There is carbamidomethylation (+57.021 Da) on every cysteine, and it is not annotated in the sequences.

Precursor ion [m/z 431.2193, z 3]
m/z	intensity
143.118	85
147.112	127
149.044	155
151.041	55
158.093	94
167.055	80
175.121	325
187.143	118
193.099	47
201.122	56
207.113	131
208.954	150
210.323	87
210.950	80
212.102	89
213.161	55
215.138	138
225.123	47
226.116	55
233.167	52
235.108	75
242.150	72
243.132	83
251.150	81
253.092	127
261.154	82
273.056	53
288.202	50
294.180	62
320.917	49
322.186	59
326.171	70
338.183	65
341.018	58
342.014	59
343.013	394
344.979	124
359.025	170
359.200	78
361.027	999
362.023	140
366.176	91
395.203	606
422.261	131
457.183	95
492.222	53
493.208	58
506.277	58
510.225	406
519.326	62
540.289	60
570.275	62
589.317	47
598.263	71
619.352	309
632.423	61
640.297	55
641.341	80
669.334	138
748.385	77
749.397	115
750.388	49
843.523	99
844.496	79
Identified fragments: {"y1": 175.121, "y2": 338.183, "y3": 395.203, "y4": 510.225, "b2": 213.161, "b6": 669.334, "y1-NH3": 158.093, "y4-H2O": 492.222, "y4-NH3": 493.208, "b6-H2O 2+": 326.171, "a6": 641.341, "internal LHD": 366.176, "internal HDFG": 457.183}
Suggested sequence: VLHDFGLDGYR (confidence 0.99)
Mods: none
Molecular formula: C59H86N16O17
Share of listed intensity explained: 27%
Protein match: Sperm acrosome membrane-associated protein 3 (SPACA3, Q8IXA5)

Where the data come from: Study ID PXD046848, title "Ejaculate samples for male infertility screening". Organism: Homo sapiens. Recorded for this sample: material: spermatozoa; clinical group: healthy normozoospermic fertile. The peptides come from proteins digested with trypsin. Spectra from Q Exactive HF.